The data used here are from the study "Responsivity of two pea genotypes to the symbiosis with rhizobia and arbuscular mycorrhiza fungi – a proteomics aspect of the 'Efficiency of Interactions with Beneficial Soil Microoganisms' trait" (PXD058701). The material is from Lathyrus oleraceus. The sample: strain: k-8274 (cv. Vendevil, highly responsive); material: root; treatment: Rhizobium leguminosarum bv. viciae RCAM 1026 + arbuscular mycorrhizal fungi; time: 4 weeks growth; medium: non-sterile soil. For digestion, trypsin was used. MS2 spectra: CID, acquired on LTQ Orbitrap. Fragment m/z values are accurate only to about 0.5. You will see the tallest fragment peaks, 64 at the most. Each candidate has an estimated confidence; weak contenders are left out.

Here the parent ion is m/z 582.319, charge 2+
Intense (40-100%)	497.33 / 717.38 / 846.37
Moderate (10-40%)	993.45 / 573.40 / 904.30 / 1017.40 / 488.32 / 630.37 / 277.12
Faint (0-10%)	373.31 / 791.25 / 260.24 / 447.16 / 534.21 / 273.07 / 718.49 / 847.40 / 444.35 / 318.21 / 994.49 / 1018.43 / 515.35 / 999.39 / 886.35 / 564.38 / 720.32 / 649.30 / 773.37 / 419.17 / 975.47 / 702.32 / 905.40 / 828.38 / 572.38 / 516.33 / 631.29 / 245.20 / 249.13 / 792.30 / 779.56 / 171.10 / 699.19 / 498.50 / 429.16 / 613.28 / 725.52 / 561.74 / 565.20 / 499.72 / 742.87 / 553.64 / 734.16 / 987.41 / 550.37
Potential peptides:
* GLFESDAALLK - 99%
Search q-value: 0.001
Measured neutral mass: 1162.623 Da
Residues the ladder does not order: G1-L2
Peak annotations: 497.33 -> y_9^2+, 717.38 -> y_7, 846.37 -> y_8, 993.45 -> y_9, 573.40 -> prec-H2O^2+, 904.30 -> b_9, 1017.40 -> b_10, 488.32 -> y_9-H2O^2+, 630.37 -> y_6, 373.31 -> y_3, 791.25 -> b_8, 260.24 -> y_2, 447.16 -> b_4, 534.21 -> b_5, 718.49 -> y_7 iso1, 847.40 -> y_8 iso1, 444.35 -> y_4, 318.21 -> b_3, 994.49 -> y_9 iso1, 1018.43 -> b_10 iso1, 515.35 -> y_5, 999.39 -> b_10-H2O, 886.35 -> b_9-H2O, 720.32 -> b_7, 649.30 -> b_6, 773.37 -> b_8-H2O, 419.17 -> a_4, 975.47 -> y_9-H2O, 702.32 -> b_7-H2O, 905.40 -> b_9 iso1, 828.38 -> y_8-H2O, 792.30 -> b_8 iso1